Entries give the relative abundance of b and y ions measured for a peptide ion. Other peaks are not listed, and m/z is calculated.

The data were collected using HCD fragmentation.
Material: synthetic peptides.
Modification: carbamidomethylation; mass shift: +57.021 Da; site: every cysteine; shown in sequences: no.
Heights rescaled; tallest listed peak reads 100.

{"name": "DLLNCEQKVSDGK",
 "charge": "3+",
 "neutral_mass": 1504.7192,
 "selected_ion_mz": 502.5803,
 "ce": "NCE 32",
 "mz_array": [147.113, 204.134, 229.118, 319.161, 342.202, 406.193, 505.262, 525.748, 582.769, 633.357, 639.311, 695.853, 761.415, 890.458, 1050.488, 1164.531],
 "intensity_array": [28, 64, 55, 11, 4, 32, 25, 43, 92, 16, 100, 4, 12, 25, 20, 3],
 "annotation": ["y1+", "y2+", "b2+", "y3+", "b3+", "y4+", "y5+", "y9++", "y10++", "y6+", "y11++", "y12++", "y7+", "y8+", "y9+", "y10+"]}

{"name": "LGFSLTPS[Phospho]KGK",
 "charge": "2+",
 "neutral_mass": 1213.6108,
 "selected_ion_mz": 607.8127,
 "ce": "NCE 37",
 "mz_array": [147.113, 171.113, 204.134, 318.181, 332.229, 405.213, 449.226, 596.280, 619.345, 697.328, 810.412, 897.444, 1044.513, 1101.534],
 "intensity_array": [57, 100, 82, 52, 89, 51, 9, 19, 9, 34, 10, 32, 9, 12],
 "annotation": ["y1+", "b2+", "y2+", "b3+", "y3+", "b4+", "y8++", "y5+", "b6+", "y6+", "y7+", "y8+", "y9+", "y10+"]}

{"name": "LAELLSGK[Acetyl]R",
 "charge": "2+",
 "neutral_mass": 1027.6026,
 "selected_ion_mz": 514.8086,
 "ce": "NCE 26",
 "mz_array": [175.119, 185.128, 301.685, 314.171, 402.246, 422.748, 427.255, 489.278, 540.339, 602.362, 627.371, 715.446, 844.489, 915.526],
 "intensity_array": [4, 42, 4, 52, 30, 5, 32, 100, 9, 77, 1, 40, 46, 17],
 "annotation": ["y1+", "b2+", "y5++", "b3+", "y3+", "y7++", "b4+", "y4+", "b5+", "y5+", "b6+", "y6+", "y7+", "y8+"]}

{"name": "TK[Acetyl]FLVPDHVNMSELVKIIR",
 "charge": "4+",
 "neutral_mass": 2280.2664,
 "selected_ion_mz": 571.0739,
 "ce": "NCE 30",
 "mz_array": [175.119, 265.195, 272.160, 288.203, 371.271, 401.287, 419.229, 480.278, 490.764, 518.620, 529.382, 532.313, 550.971, 583.994, 601.850, 621.689, 628.450, 631.381, 651.384, 665.364, 670.712, 719.914, 777.427, 825.953, 870.577, 875.488, 957.609, 1202.693],
 "intensity_array": [2, 2, 50, 2, 7, 8, 15, 13, 2, 2, 14, 8, 76, 29, 9, 5, 7, 5, 10, 3, 37, 15, 7, 100, 2, 19, 2, 7],
 "annotation": ["y1+", "y4++", "b2+", "y2+", "y6++", "y3+", "b3+", "y12+++", "b8++", "y13+++", "y4+", "b4+", "y14+++", "y15+++", "y10++", "y16+++", "y5+", "b5+", "y11++", "b17+++", "y17+++", "y12++", "y13++", "y14++", "y7+", "y15++", "y8+", "y10+"]}

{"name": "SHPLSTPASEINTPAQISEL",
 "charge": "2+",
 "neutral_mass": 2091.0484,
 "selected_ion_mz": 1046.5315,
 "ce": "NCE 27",
 "mz_array": [225.098, 261.145, 322.151, 348.177, 435.235, 461.261, 504.243, 522.267, 560.785, 589.319, 617.807, 623.315, 660.356, 668.331, 716.857, 752.376, 757.409, 791.405, 816.405, 858.457, 872.947, 878.437, 916.463, 972.500, 980.984, 1007.479, 1120.563, 1234.606, 1335.654, 1469.748, 1503.744, 1631.802, 1744.886],
 "intensity_array": [36, 9, 2, 11, 12, 12, 6, 8, 2, 12, 6, 26, 2, 32, 4, 18, 74, 11, 36, 15, 41, 7, 7, 13, 6, 23, 38, 36, 100, 6, 21, 18, 5],
 "annotation": ["b2+", "y2+", "b3+", "y3+", "b4+", "y4+", "b10++", "b5+", "b11++", "y5+", "b12++", "b6+", "y6+", "b13++", "b14++", "b15++", "y7+", "b8+", "b16++", "y8+", "b17++", "b9+", "b18++", "y9+", "b19++", "b10+", "b11+", "b12+", "b13+", "y14+", "b15+", "b16+", "b17+"]}

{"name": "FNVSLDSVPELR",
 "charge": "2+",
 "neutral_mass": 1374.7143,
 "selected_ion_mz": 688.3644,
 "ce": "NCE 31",
 "mz_array": [175.119, 262.119, 288.203, 361.187, 448.219, 514.298, 561.303, 613.367, 676.330, 700.399, 815.426, 928.510, 1015.542, 1114.610, 1228.653],
 "intensity_array": [10, 100, 17, 14, 5, 46, 1, 9, 1, 36, 52, 31, 81, 22, 2],
 "annotation": ["y1+", "b2+", "y2+", "b3+", "b4+", "y4+", "b5+", "y5+", "b6+", "y6+", "y7+", "y8+", "y9+", "y10+", "y11+"]}

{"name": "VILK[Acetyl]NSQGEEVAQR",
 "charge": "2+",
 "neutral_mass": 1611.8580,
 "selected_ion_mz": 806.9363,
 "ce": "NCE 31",
 "mz_array": [175.119, 213.160, 303.178, 326.244, 374.215, 473.283, 496.349, 602.326, 610.392, 644.318, 697.424, 700.860, 731.368, 788.390, 916.448, 1003.480, 1117.523, 1140.589, 1287.629, 1400.713],
 "intensity_array": [11, 42, 9, 8, 25, 13, 7, 13, 3, 7, 2, 6, 7, 43, 19, 48, 100, 1, 37, 27],
 "annotation": ["y1+", "b2+", "y2+", "b3+", "y3+", "y4+", "b4+", "y5+", "b5+", "y11++", "b6+", "y12++", "y6+", "y7+", "y8+", "y9+", "y10+", "b10+", "y11+", "y12+"]}